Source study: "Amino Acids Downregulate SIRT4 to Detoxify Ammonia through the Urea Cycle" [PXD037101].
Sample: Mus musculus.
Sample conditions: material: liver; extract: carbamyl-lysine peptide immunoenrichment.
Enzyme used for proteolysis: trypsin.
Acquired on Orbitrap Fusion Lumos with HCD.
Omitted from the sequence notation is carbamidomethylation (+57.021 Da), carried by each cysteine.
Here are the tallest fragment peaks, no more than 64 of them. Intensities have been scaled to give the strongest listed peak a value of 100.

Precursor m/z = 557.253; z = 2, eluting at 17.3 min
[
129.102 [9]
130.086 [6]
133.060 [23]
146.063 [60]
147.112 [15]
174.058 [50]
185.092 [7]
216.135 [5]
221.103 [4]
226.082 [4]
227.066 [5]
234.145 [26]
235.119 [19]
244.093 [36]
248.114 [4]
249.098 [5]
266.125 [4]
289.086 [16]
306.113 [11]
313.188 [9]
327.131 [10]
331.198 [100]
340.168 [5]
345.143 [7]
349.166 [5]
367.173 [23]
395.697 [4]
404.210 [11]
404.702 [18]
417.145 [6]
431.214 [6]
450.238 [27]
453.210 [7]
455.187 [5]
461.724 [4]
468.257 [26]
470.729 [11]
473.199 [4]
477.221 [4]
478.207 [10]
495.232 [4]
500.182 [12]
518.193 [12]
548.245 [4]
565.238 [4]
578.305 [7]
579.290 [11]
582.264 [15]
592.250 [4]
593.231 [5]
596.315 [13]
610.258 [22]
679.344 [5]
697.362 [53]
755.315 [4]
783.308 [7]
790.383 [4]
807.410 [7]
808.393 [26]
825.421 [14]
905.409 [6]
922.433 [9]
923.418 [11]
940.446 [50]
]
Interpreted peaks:
| m/z | ion |
|---|---|
| 147.112 | y1 |
| 234.145 | y2 |
| 331.198 | y3 |
| 468.257 | y4 |
| 596.315 | y5 |
| 697.362 | y6 |
| 825.421 | y7 |
| 940.446 | y8 |
| 470.729 | y8^2 |
| 174.058 | b1 |
| 289.086 | b2 |
| 417.145 | b3 |
| 518.193 | b4 |
| 783.308 | b6 |
| 129.102 | y1-18 |
| 130.086 | y1-17 |
| 216.135 | y2-18 |
| 313.188 | y3-18 |
| 578.305 | y5-18 |
| 579.290 | y5-17 |
| 807.410 | y7-18 |
| 808.393 | y7-17 |
| 404.210 | y7-18^2 |
| 404.702 | y7-17^2 |
| 922.433 | y8-18 |
| 923.418 | y8-17 |
| 461.724 | y8-18^2 |
| 500.182 | b4-18 |
| 146.063 | a1 |
| 755.315 | a6 |
| 548.245 | p-18^2 |
| 185.092 | internal-PS |
| 235.119 | internal-HP |
| 244.093 | internal-DQ |
| 266.125 | internal-QH |
| 327.131 | internal-DQT-18 |
| 345.143 | internal-DQT |
| 367.173 | internal-TQH |
| 473.199 | internal-DQTQ |
| 495.232 | internal-QTQH |
Likeliest peptide: [+42.0106]-MDQTQHPSK
Probability correct: 99%
Share of listed intensity explained: 79% | Bonds covered: 8 of 8 | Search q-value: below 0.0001 | Taxon: Mus musculus | Observed mass: 1112.491 Da | Residues whose order the peaks leave open: none